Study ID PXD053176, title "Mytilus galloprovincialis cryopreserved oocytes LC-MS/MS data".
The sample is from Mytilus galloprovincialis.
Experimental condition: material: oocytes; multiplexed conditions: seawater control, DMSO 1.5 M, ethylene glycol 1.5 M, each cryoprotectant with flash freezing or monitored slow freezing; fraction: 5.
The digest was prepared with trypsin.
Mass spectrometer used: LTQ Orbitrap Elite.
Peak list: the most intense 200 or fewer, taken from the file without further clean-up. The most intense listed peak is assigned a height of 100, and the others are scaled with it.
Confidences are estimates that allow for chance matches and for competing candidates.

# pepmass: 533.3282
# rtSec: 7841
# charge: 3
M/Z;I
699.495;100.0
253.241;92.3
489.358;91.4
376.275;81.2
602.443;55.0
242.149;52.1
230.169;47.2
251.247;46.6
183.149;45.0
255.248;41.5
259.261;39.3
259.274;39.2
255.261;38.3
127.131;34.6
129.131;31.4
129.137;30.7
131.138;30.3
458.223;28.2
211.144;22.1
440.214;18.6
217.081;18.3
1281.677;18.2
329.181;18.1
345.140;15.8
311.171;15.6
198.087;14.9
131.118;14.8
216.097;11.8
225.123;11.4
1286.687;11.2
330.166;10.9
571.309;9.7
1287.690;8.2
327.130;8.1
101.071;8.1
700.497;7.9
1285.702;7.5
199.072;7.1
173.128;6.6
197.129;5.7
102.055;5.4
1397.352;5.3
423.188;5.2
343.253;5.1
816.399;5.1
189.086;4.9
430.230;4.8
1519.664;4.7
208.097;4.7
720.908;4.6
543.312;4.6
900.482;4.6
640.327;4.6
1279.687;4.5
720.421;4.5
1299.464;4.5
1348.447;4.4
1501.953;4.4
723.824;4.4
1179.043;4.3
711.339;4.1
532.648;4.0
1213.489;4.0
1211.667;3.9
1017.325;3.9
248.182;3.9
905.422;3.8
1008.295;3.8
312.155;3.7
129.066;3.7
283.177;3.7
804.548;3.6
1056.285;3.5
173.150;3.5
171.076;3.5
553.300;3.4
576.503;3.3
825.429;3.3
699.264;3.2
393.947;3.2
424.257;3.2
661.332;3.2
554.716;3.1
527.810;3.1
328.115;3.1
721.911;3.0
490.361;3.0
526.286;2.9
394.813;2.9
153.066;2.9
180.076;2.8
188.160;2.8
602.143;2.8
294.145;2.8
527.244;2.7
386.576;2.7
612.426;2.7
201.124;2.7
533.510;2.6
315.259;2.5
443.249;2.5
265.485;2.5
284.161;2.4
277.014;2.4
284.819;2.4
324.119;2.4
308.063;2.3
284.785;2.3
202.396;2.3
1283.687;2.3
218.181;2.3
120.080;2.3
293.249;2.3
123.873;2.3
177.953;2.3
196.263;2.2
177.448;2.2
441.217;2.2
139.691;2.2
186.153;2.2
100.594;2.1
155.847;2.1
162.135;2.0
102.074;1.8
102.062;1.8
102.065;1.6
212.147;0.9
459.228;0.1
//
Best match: IQSEIQSLPLIK[TMT6plex] - 99%
Molecular formula: C70[13C]4H129N16[15N]O21
Matched intensity: 50%
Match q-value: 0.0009
Protein: Vitellogenin domain-containing protein (MGAL_10B076141, A0A8B6HLJ4)
Position in protein: 217-228
Species: Mytilus galloprovincialis
Neutral mass: 1596.963 Da
Peak assignments: 376.28 -> y1, 489.36 -> y2, 602.44 -> y3, 699.50 -> y4, 242.15 -> b2, 329.18 -> b3, 458.22 -> b4, 571.31 -> b5, 225.12 -> b2-NH3, 311.17 -> b3-H2O, 312.16 -> b3-NH3, 440.21 -> b4-H2O, 553.30 -> b5-H2O, 430.23 -> a4, 543.31 -> a5, 327.13 -> QSE-H2O internal, 330.17 -> SEI internal, 345.14 -> QSE internal, 101.07 -> Q immonium, 102.06 -> E immonium, 230.17 -> whole tag, 127.13 -> tag reporter, 129.13 -> tag reporter, 129.14 -> tag reporter, 131.14 -> tag reporter, 441.22 -> b4-H2O isotope, 459.23 -> b4 isotope, 490.36 -> y2 isotope, 700.50 -> y4 isotope